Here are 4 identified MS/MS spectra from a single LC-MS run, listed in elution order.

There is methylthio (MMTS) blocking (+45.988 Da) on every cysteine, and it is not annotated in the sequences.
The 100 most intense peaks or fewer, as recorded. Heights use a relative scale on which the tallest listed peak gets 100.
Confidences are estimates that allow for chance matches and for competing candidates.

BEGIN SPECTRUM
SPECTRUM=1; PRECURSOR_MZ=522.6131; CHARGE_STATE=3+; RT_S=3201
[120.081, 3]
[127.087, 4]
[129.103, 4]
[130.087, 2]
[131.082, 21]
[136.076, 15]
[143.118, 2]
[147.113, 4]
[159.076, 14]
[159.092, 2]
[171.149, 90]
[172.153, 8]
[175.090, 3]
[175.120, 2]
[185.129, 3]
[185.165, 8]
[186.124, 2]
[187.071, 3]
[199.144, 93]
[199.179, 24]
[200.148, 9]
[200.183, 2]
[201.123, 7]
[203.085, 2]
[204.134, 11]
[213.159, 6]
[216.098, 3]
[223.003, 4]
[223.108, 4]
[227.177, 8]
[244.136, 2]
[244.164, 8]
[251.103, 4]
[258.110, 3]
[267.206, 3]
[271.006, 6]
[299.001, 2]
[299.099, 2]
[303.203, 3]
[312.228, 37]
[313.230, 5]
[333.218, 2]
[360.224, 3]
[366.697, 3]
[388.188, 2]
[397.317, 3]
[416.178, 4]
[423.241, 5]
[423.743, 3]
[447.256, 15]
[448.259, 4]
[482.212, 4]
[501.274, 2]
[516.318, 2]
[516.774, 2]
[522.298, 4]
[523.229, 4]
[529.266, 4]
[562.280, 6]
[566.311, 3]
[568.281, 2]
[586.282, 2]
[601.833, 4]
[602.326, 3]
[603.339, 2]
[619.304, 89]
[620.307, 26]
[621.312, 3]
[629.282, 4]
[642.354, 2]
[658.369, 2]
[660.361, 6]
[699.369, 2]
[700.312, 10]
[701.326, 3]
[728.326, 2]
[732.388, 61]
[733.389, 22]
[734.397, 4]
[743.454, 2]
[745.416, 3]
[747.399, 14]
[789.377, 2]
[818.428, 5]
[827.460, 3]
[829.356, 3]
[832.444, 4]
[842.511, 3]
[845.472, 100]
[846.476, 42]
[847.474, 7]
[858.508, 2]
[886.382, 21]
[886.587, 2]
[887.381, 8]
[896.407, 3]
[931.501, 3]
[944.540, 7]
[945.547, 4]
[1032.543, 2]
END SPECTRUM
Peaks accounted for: 147.113: y1, 244.164: y2, 745.416: y7, 931.501: y8, 1032.543: y9, 516.774: y9^2, 566.311: y10^2, 601.833: y11^2, 658.369: y12^2, 251.103: b2, 129.103: y1-H2O, 130.087: y1-NH3, 223.108: a2, 136.076: imm(Y), 159.092: imm(W)
Interpretation: YSIAVTWGGHHIPK
Confidence in the match: 0.90
PTMs: none; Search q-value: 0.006; Protein match: Filamin B (Flnb, A0A0G2JXT8); Residues: 523-536
Likely also present: SAGEAFCSVK/2 at m/z 522.73, with 159.076: b2, 216.098: b3, 333.218: y3, 416.178: b5, 482.212: y4, 629.282: y5, 886.382: y8

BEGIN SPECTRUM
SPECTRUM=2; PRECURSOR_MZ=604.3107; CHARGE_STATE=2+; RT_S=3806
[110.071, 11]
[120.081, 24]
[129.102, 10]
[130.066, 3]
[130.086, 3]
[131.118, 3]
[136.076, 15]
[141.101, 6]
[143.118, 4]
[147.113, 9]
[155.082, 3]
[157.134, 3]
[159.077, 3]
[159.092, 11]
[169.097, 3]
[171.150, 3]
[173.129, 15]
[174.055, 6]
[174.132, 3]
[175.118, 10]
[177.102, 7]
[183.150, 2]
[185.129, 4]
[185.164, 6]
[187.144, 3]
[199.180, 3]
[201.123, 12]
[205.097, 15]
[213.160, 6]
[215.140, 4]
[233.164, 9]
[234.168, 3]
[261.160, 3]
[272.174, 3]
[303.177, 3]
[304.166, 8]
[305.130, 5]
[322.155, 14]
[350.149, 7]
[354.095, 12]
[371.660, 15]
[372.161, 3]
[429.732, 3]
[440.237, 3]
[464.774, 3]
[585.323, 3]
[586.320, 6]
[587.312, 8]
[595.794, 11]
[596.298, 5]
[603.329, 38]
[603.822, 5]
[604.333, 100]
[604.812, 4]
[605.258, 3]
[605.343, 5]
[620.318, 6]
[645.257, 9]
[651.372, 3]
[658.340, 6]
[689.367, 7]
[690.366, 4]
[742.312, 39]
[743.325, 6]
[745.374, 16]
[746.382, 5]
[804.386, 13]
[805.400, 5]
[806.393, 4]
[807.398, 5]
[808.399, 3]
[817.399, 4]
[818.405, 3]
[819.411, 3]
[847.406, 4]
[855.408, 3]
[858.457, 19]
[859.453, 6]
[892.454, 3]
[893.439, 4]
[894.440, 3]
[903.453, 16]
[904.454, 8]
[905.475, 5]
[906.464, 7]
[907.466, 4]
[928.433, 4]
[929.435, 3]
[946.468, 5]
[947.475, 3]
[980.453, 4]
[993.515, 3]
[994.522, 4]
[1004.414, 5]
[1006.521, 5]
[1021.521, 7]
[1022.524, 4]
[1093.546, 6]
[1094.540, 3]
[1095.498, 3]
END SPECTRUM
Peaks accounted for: 175.118: y1, 303.177: y3, 440.237: y4, 658.340: y6, 745.374: y7, 858.457: y8, 429.732: y8^2, 1021.521: y9, 350.149: b2, 322.155: a2, 595.794: p-NH3^2, 110.071: imm(H), 120.081: imm(F), 136.076: imm(Y), 159.092: imm(W), 596.298: p-NH3^2 isotope, 746.382: y7 isotope, 859.453: y8 isotope, 1022.524: y9 isotope
Interpretation: WYLSAFHAGR
Confidence in the match: 0.90
PTMs: none; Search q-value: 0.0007; Protein match: Oxysterol-binding protein (Osbpl9, A0A8I6ANM6); Residues: 459-468

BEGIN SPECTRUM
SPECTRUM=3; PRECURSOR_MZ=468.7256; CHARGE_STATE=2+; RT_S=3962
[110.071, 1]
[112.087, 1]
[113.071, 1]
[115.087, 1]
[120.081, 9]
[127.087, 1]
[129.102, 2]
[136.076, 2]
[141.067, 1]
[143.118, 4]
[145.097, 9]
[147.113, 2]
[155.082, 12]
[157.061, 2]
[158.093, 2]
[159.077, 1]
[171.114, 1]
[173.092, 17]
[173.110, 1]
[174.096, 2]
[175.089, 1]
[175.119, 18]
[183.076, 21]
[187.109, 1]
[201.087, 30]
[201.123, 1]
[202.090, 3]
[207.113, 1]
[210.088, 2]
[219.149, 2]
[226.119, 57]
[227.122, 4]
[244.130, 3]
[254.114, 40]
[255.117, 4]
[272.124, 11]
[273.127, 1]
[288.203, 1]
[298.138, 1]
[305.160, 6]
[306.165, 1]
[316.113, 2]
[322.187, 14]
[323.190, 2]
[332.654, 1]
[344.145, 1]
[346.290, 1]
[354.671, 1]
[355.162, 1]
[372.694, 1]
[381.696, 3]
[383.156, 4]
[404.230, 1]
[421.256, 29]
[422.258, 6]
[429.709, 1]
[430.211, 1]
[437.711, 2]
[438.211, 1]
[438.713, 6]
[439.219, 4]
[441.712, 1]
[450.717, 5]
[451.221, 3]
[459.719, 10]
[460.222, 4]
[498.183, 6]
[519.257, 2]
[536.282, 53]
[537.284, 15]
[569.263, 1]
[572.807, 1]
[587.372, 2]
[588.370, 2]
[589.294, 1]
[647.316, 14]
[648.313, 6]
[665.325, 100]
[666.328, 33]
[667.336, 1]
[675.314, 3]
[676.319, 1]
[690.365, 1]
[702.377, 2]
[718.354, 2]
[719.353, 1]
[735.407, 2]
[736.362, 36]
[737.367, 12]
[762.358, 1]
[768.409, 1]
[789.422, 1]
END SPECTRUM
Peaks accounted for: 175.119: y1, 322.187: y2, 421.256: y3, 536.282: y4, 665.325: y5, 736.362: y6, 201.087: b2, 272.124: b3, 158.093: y1-NH3, 305.160: y2-NH3, 404.230: y3-NH3, 519.257: y4-NH3, 647.316: y5-H2O, 718.354: y6-H2O, 183.076: b2-H2O, 254.114: b3-H2O, 383.156: b4-H2O, 498.183: b5-H2O, 173.092: a2, 244.130: a3, 459.719: p-H2O^2, 316.113: AED internal, 344.145: EDV internal, 112.087: imm(R-NH3), 120.081: imm(F), 174.096: a2 isotope, 202.090: b2 isotope, 255.117: b3-H2O isotope, 273.127: b3 isotope, 306.165: y2-NH3 isotope, 323.190: y2 isotope, 422.258: y3 isotope, 460.222: p-H2O^2 isotope, 537.284: y4 isotope, 648.313: y5-H2O isotope, 666.328: y5 isotope, 667.336: y5 2nd isotope, 719.353: y6-H2O isotope, 737.367: y6 isotope
Interpretation: (+42.01)-GTAEDVFR
Confidence in the match: 0.99
PTMs: acetylation on the N-terminus; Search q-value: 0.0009; Protein match: Sulfotransferase 1B1 (Sult1b1, P52847); Residues: 2-9

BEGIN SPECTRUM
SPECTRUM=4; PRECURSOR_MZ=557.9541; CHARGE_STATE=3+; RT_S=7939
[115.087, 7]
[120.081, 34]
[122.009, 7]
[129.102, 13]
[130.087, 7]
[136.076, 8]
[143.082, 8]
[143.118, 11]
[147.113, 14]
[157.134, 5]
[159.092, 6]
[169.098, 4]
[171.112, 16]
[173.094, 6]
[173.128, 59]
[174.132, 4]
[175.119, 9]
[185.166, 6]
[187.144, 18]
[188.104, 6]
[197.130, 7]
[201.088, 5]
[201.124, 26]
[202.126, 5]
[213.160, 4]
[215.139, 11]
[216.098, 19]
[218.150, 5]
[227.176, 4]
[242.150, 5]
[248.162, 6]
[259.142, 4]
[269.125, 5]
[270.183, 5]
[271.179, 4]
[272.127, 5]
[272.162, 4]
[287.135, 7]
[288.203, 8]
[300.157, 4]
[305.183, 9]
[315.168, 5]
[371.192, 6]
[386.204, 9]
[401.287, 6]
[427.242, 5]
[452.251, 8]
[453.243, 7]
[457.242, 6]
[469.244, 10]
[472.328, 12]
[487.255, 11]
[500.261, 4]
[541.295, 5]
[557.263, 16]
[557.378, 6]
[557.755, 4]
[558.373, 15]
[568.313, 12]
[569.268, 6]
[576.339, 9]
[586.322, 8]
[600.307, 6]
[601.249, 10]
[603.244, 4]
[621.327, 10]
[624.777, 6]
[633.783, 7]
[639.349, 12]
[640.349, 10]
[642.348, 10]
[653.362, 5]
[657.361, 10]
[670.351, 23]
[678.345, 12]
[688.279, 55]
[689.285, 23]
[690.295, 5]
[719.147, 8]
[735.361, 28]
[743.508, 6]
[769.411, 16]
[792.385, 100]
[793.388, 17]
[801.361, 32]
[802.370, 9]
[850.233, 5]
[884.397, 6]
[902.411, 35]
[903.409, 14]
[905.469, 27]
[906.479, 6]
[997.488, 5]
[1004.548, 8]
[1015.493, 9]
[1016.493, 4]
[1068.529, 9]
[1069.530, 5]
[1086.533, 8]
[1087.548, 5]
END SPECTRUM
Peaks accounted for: 147.113: y1, 248.162: y2, 305.183: y3, 452.251: y4, 601.249: y5, 688.279: y6, 801.361: y7, 902.411: y8, 1015.493: y9, 1086.533: y10, 201.124: b2, 315.168: b3, 487.255: b5, 586.322: b6, 657.361: b7, 129.102: y1-H2O, 130.087: y1-NH3, 884.397: y8-H2O, 997.488: y9-H2O, 1068.529: y10-H2O, 670.351: y13-H2O^2, 469.244: b5-H2O, 568.313: b6-H2O, 639.349: b7-H2O, 173.128: a2, 143.118: AV-CO internal, 171.112: AV internal, 173.094: TA internal, 187.144: LT-CO internal, 188.104: NT-CO internal, 197.130: LT-H2O internal, 215.139: LT internal, 216.098: NT internal, 242.150: AVA internal, 269.125: NTA-H2O internal, 272.162: TAV internal, 287.135: NTA internal, 386.204: VNTA internal, 120.081: imm(F), 174.132: a2 isotope, 202.126: b2 isotope, 640.349: b7-H2O isotope, 689.285: y6 isotope, 690.295: y6 2nd isotope, 802.370: y7 isotope, 903.409: y8 isotope, 1016.493: y9 isotope, 1069.530: y10-H2O isotope
Interpretation: TVNTAVALTLSCFGTK
Confidence in the match: 0.99
PTMs: only the fixed ones; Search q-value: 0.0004; Protein match: Arginase-1 (Arg1, P07824); Residues: 292-307

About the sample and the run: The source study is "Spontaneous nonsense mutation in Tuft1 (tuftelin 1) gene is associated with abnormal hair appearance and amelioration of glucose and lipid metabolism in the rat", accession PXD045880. Sample origin: Rattus norvegicus. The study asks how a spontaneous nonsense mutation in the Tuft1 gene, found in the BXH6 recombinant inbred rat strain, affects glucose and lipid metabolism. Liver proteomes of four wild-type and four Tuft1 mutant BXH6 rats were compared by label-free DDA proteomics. Sample details: strain: BXH6 recombinant inbred; material: liver; genotype: Tuft1 nonsense mutant. Peptides were generated by digestion with trypsin. MS/MS on Orbitrap Exploris 480, fragmentation by HCD.